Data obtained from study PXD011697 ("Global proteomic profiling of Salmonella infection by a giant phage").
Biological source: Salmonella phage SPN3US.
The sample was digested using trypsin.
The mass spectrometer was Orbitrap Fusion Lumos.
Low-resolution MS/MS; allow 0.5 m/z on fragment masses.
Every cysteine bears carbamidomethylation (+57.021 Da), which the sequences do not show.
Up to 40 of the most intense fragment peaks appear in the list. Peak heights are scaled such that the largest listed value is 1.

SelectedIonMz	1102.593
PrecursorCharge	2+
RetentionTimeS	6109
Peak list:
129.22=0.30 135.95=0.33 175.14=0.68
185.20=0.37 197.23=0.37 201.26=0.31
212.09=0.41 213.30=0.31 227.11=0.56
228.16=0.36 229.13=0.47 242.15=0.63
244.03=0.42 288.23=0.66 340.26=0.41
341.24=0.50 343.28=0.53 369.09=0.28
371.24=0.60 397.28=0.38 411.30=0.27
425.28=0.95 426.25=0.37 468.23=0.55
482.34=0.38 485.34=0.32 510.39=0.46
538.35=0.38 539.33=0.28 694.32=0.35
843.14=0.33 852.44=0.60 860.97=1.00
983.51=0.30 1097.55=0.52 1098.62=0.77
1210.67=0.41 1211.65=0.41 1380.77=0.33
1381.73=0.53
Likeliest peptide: AAVENPELGLINNW[Dioxidation]LLHIR
Probability: 85%
Elemental formula: C99H158N28O29
Share of listed intensity explained: 44%
Bond coverage: 11 of 18
Measured neutral mass: 2203.171 Da
Assignments: 860.97 -> y14 2+, 425.28 -> y3, 175.14 -> y1, 288.23 -> y2, 242.15 -> b3, 371.24 -> b4, 468.23 -> b5-NH3, 1097.55 -> y8, 1210.67 -> y9, 538.35 -> y4, 426.25 -> y3 isotope, 694.32 -> b7-NH3, 1380.77 -> y11, 485.34 -> b5, 983.51 -> y7